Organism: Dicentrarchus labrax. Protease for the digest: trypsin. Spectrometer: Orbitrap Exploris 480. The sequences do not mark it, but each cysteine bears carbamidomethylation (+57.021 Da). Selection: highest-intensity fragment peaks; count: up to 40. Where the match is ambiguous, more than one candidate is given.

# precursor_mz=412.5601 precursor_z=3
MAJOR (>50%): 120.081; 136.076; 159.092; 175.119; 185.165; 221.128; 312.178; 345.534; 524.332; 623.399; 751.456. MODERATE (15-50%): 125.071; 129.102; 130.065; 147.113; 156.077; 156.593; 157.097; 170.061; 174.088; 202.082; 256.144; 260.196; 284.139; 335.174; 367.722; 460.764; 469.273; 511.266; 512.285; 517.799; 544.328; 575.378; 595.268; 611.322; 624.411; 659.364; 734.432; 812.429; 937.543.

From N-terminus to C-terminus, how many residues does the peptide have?
11 residues.

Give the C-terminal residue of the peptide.
It is arginine (R).

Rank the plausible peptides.
- GGSPWQVLVHR 99%

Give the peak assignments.
156.593 → y2++
159.092 → immonium W
174.088 → a3
175.119 → y1
202.082 → b3
256.144 → int PW-CO
284.139 → int PW
312.178 → y2
345.534 → y8+++
367.722 → y6-NH3++
460.764 → y7-NH3++
469.273 → y7++
511.266 → int PWQV
517.799 → y8++
524.332 → y4
595.268 → b6-H2O
623.399 → y5
734.432 → y6-NH3
751.456 → y6
937.543 → y7